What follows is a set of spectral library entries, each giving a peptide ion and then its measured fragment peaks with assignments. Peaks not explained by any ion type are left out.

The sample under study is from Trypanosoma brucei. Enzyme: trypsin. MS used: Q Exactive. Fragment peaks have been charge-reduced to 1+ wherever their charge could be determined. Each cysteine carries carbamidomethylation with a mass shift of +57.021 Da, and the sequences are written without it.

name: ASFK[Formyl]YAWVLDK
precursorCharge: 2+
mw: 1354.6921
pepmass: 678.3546
mz: [120.081, 129.103, 130.087, 136.076, 147.113, 159.077, 159.092, 375.226, 625.307, 731.415, 894.473, 1050.573]
intensity: [100, 34, 20, 38, 37, 10, 24, 11, 17, 16, 36, 12]
assignment: ["imm(F)", "y1-H2O", "y1-NH3", "imm(Y)", "y1", "b2", "imm(W)", "y3", "b5", "y6", "y7", "y8"]
Confidence: probable, 90%